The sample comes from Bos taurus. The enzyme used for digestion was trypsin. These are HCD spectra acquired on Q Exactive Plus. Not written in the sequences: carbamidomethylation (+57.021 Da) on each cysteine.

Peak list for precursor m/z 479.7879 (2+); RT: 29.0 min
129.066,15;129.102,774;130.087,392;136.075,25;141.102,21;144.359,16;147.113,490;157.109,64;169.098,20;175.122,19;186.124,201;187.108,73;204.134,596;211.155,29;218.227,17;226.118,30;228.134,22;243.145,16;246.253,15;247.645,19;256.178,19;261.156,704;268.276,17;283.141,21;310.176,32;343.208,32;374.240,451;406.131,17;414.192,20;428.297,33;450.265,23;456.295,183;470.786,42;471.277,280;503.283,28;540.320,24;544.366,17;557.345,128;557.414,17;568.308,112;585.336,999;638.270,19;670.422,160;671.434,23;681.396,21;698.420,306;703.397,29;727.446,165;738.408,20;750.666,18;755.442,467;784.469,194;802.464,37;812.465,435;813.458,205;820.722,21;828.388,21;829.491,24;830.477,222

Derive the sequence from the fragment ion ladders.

The precursor, m/z 479.7879 with charge state 2+, has neutral mass 957.561 Da.

y ladder (C-terminus first), start = water + proton (19.018):
y1 147.113: +128.095 = K
y2 204.134: +57.021 = G
y3 261.156: +57.022 = G
y4 374.240: +113.084 = L/I
y5 503.283: +129.043 = E
y7 703.397: +200.114 = a gap that could be L/I + S, or T + V
y8 802.464: +99.067 = V
Gap between the last y ion and the whole peptide (MH+): 156.10 = R

The b ions, taken from the N-terminus, build up from a proton (1.007):
b2 256.178: +255.171 = a gap that could be R + V
b3 343.208: +87.030 = S
b4 456.295: +113.087 = L/I
b5 585.336: +129.041 = E
b6 698.420: +113.084 = L/I
b7 755.442: +57.022 = G
b8 812.465: +57.023 = G
How far from the last b ion to MH+ minus water? 128.09 = K

RVSLELGGK matches; calculated mass 957.561 Da. Telling L from I takes more than these masses.

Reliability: 99%
Peak labels:
y1-H2O: 129.102
y1-NH3: 130.087
y1: 147.113
y2-H2O: 186.124
y2-NH3: 187.108
y2: 204.134
int(LGG): 228.134
y3-H2O: 243.145
b2: 256.178
y3: 261.156
b3: 343.208
y4: 374.240
a4: 428.297
b4: 456.295
p-H2O++: 470.786
p-NH3++: 471.277
y5: 503.283
b5-NH3: 568.308
b5: 585.336
a6: 670.422
b6-NH3: 681.396
b6: 698.420
y7: 703.397
a7: 727.446
b7-NH3: 738.408
b7: 755.442
a8: 784.469
y8: 802.464
b8: 812.465